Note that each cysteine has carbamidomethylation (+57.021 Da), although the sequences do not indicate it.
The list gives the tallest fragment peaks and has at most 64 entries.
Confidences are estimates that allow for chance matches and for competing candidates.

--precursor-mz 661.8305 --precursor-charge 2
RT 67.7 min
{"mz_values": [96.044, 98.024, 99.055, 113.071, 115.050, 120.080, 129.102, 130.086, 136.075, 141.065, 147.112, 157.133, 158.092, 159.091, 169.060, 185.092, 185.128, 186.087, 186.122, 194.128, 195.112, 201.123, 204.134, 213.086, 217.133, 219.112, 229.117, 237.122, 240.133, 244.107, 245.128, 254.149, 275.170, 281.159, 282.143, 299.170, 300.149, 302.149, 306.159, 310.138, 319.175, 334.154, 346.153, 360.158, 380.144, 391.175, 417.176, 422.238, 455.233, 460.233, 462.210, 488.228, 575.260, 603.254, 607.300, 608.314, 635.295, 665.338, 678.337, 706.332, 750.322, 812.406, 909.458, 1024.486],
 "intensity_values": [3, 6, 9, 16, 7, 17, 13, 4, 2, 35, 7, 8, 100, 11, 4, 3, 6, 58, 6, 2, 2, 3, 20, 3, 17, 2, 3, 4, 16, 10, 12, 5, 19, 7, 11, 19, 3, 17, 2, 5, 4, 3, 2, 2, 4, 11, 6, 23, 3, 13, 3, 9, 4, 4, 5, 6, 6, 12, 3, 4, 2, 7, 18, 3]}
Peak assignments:
y1: 147.112
y2: 204.134
y3: 275.170
y4: 422.238
y5: 608.314
y6: 665.338
y7: 812.406
y8: 909.458
y8^2: 455.233
y9: 1024.486
b2: 186.087
b3: 299.170
y1-H2O: 129.102
y1-NH3: 130.086
y2-H2O: 186.122
b2-NH3: 169.060
b3-H2O: 281.159
b3-NH3: 282.143
a2: 158.092
internal AL-CO: 157.133
internal DP-CO: 185.092
internal AL: 185.128
internal LD-CO: 201.123
internal DP: 213.086
internal PF-CO: 217.133
internal FA: 219.112
internal LD: 229.117
internal GW: 244.107
internal PF: 245.128
internal PFG: 302.149
internal WF-CO: 306.159
internal WF: 334.154
internal FGW: 391.175
internal DPFG: 417.176
internal GWFA: 462.210
internal PFGW: 488.228
internal PFGWF: 635.295
internal PFGWFA: 706.332
imm. F: 120.080
imm. W: 159.091
Sequence: NALDPFGWFAGK, confident
PTMs: none | Molecular formula: C64H87N15O16 | Theoretical neutral mass: 1321.6455 Da | Precursor mass error: +0.7 ppm | Explained intensity: 76% | Bond coverage: 10 of 11 | Order not shown by the fragments: N1-A2

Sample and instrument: The peptides come from proteins digested with trypsin. Ion dissociation was performed by HCD.